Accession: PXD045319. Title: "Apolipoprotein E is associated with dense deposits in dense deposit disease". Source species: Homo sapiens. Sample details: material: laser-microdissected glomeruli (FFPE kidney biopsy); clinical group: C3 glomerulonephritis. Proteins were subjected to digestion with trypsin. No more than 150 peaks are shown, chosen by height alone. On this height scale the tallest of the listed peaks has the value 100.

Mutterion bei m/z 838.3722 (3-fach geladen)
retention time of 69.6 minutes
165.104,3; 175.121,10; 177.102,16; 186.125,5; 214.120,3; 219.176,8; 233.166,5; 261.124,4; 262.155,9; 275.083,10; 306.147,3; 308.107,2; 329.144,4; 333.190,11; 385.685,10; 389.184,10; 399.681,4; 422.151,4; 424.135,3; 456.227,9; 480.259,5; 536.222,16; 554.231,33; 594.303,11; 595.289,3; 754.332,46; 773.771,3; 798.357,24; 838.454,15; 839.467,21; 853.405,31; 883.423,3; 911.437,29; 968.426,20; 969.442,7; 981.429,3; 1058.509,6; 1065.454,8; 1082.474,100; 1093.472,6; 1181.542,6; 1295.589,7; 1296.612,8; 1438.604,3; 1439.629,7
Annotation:
175.121 → y_1 +R
262.155 → y_2 +S
333.190 → y_3 +A
480.259 → y_4 +F
594.303 → y_5 +N
754.332 → y_6 +C(+57.02)
853.405 → y_7 +V
968.426 → y_8 +D
1082.474 → y_9 +N
1181.542 → y_10 +V
1295.589 → y_11 +N
306.147 → b_2 +(+57.02)-FT
554.231 → b_4 +TM(+15.99)
798.357 → b_6 +PF
911.437 → b_7 +L
1058.509 → b_8 +F
1065.454 → y_9-NH3
1438.604 → y_12-NH3
389.184 → b_3-H2O
536.222 → b_4-H2O
177.102 → a_1
186.125 → NV-CO internal
214.120 → NV internal
275.083 → C(+57.02)N internal
308.107 → FC(+57.02) internal
422.151 → FC(+57.02)N internal
Putative peptide: (+57.02)-FTTM(+15.99)PFLFC(+57.02)NVNDVC(+57.02)NFASR (prob. 75%)
Measured neutral mass: 2512.095 Da